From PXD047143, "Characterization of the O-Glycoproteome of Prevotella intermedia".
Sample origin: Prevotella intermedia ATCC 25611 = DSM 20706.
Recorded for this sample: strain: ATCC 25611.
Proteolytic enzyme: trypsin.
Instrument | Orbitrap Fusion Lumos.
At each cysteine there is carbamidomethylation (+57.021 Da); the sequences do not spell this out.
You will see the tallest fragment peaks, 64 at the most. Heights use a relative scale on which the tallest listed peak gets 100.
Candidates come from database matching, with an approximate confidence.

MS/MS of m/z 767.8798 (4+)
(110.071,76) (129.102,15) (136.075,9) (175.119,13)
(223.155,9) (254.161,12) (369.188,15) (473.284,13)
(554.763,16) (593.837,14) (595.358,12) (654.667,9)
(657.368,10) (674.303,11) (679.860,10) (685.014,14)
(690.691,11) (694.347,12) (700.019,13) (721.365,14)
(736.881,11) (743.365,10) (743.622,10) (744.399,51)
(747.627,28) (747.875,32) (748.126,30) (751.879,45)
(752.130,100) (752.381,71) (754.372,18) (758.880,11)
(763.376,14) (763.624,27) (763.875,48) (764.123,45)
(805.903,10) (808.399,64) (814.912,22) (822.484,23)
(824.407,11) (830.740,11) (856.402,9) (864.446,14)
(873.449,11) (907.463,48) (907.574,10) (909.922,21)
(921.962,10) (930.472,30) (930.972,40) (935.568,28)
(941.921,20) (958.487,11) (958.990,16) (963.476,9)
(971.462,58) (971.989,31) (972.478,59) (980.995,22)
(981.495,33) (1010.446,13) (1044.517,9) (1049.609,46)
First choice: RPDLILGGINHGDNSSVNTHYSGTM[+15.9949]GIAR
Confidence in the match: firm
Mods: oxidation on M25
Molecular formula: C128H206N42O44S
Calculated mass: 3067.4894 Da
Share of listed intensity explained: 81%
Bonds covered: 16 of 28
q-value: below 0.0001
Protein match: 5'-nucleotidase SurE (surE, A0A1P8JMH6)
Location: 92-120
Taxon: Prevotella intermedia
Measured neutral mass: 3067.490 Da
Stretches of unproven order: R1-P2, L6-G8, G12-D13, S15-V17, G23-A28
Matched peaks: Imm-H 110.071, Imm-Y 136.075, y1 175.119, b2 254.161, b3 369.188, y10(2+) 554.763, b11(2+) 593.837, b5 595.358, y7-64 657.368, b13(2+) 679.860, b20(3+) 700.019, y7 721.365, b14(2+) 736.881, y8-64 744.399, prec-64(4+) 751.879, prec-64(4+) isotope 752.130, prec-64(4+) 2nd isotope 752.381, b21(3+) 754.372, prec-18(4+) 763.376, prec-17(4+) 763.624, prec-17(4+) isotope 763.875, prec-17(4+) 2nd isotope 764.123, y8 808.399, b16-18(2+) 814.912, b8 822.484, b17-18(2+) 864.446, b17(2+) 873.449, y9-64 907.463, a9 907.574, y18-64(2+) 909.922, b18-17(2+) 921.962, b18(2+) 930.472, b18(2+) isotope 930.972, b9 935.568, y18(2+) 941.921, y9 971.462, b19-18(2+) 971.989, b19-17(2+) 972.478, b19(2+) 980.995, b19(2+) isotope 981.495, y19(2+) 1010.446, y10-64 1044.517, b10 1049.609